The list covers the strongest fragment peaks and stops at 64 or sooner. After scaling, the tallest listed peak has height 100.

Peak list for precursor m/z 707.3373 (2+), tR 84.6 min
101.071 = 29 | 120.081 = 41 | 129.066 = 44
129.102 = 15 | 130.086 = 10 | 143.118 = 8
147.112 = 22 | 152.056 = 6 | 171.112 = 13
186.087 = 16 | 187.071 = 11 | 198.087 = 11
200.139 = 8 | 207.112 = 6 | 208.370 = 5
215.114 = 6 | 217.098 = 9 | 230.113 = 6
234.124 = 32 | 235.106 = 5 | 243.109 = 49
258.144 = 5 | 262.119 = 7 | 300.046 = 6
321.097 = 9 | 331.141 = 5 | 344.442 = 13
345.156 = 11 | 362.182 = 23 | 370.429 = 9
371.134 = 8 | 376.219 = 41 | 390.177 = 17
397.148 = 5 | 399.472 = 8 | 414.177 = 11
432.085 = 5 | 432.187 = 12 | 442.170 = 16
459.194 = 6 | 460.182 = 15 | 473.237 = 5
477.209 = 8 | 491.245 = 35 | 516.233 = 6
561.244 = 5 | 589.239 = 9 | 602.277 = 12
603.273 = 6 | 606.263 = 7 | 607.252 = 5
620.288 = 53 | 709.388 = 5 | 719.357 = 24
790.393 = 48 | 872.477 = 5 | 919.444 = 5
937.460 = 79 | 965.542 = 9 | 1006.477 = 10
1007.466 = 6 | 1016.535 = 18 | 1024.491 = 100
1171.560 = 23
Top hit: GANFSFAVEDTQK
Match confidence: 99%
Alternatives: n/a
Mods: none | Molecular formula: C62H92N16O22 | Calculated monoisotopic mass: 1412.6572 Da | Error: +2.0 ppm | Intensity explained: 79% | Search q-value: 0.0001 | From protein: Alanine--tRNA ligase (alaS, P00957) | Stretches of unproven order: G1-A2, T11-Q12
Labelled peaks:
147.112 y(1)
376.219 y(3)
491.245 y(4)
620.288 y(5)
719.357 y(6)
790.393 y(7)
937.460 y(8)
1024.491 y(9)
1171.560 y(10)
129.066 b(2)
243.109 b(3)
390.177 b(4)
477.209 b(5)
129.102 y(1)-H2O
130.086 y(1)-NH3
258.144 y(2)-NH3
473.237 y(4)-H2O
602.277 y(5)-H2O
919.444 y(8)-H2O
1006.477 y(9)-H2O
1007.466 y(9)-NH3
459.194 b(5)-H2O
460.182 b(5)-NH3
606.263 b(6)-H2O
607.252 b(6)-NH3
101.071 a(2)
215.114 a(3)
362.182 a(4)
143.118 AV-CO internal
171.112 AV internal
186.087 AN internal
207.112 FS-CO internal
217.098 FS-H2O internal
230.113 TQ internal
234.124 NF-CO internal
235.106 FS internal
262.119 NF internal
120.081 immonium F

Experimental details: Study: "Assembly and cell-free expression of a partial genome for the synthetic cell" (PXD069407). Proteins were digested with trypsin. Mass spectrometer: Q Exactive.